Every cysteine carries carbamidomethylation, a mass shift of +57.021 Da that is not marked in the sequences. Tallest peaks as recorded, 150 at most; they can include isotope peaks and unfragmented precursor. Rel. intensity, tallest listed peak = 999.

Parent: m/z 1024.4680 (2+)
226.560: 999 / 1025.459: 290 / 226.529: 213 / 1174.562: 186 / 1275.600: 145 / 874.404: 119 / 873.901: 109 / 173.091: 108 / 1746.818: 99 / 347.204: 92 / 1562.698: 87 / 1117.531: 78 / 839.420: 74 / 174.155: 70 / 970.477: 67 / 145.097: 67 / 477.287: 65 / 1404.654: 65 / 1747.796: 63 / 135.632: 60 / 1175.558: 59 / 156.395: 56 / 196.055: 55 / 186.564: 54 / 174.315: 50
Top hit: TAEPSGTETGFMTEYVATR (99%)
Modified residues: none
Explained intensity: 41%
Bond coverage: 10 of 18
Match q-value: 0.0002
Precursor neutral mass: 2046.921 Da
Order not fixed by the main ion series: T1-A2, P4-S5, G6-T7, T13-V16, A17-R19
Annotation: 145.097 a2, 173.091 b2, 347.204 y3, 839.420 y7, 873.901 y16²⁺, 874.404 y16²⁺ iso1, 970.477 y8, 1117.531 y9, 1174.562 y10, 1175.558 y10 iso1, 1275.600 y11, 1404.654 y12, 1562.698 y14, 1746.818 y16

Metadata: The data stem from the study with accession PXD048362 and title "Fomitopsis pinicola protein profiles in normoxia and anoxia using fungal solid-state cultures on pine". Sample from Fomitopsis pinicola. Proteolysis was carried out with trypsin. Instrument = Orbitrap Exploris 480.